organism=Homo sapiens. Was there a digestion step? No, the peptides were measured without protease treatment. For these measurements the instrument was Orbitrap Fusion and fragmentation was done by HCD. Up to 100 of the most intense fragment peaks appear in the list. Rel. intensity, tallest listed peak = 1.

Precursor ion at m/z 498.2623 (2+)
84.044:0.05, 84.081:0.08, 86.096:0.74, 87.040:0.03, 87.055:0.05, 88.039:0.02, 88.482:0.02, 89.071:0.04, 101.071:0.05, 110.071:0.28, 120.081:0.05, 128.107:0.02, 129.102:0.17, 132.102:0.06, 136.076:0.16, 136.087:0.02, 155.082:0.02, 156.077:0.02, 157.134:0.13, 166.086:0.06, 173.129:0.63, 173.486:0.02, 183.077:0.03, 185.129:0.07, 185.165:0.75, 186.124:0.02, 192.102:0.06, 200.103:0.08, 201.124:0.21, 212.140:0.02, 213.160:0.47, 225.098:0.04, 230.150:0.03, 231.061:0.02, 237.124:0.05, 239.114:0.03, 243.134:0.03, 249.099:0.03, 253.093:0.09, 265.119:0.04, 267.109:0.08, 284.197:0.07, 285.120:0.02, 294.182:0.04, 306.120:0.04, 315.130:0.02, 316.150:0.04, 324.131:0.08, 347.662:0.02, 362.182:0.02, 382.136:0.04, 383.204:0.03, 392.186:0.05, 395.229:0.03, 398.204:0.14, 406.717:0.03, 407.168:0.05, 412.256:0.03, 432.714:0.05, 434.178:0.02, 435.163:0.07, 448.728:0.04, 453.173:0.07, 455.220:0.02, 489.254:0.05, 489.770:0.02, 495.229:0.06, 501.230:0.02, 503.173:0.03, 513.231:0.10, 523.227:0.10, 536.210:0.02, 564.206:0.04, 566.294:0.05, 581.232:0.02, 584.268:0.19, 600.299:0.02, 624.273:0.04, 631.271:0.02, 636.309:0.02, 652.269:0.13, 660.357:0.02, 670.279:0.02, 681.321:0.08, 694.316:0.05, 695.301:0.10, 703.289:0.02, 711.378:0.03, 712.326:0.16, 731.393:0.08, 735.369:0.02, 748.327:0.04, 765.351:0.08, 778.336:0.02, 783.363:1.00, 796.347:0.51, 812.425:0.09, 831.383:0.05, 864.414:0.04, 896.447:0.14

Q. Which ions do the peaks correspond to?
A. y1 +L (132.102), y3 +HE (398.204), y4 +D (513.231), y5 +A (584.268), y6 +Q (712.326), y7 +A (783.363), y7 2+ (392.186), y8 +L (896.447), y8 2+ (448.728), b2 +VL (213.160), b3 +A (284.197), b4 +Q (412.256), b8 (864.414), b8 2+ (432.714), y2-H2O (243.134), y6-H2O (694.316), y6-NH3 (695.301), y6-H2O 2+ (347.662), y7-H2O (765.351), b4-NH3 (395.229), a2 (185.165), parent-H2O 2+ (489.254), internal-LA-CO (157.134), internal-LA (185.129), internal-AQ (200.103), internal-DH-CO (225.098), internal-HE-CO (239.114), internal-HE-H2O (249.099), internal-DH (253.093), internal-HE (267.109), internal-QAD (315.130), internal-ADH (324.131), internal-DHE (382.136), internal-ADHE (453.173), E-H2O immonium (84.044), L/I immonium (86.096), D immonium (88.039), Q immonium (101.071), H immonium (110.071)

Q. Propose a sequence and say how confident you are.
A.
1. VLAQADHEL	0.99
Likely also present: SLDDGNTKF, charge 2, m/z 498.74; its peaks: y1 (166.086), b2 (201.124), y2 (294.182), b3 (316.150), y5 (566.294), y6 (681.321), b7 (703.289), y7 (796.347), b8 (831.383)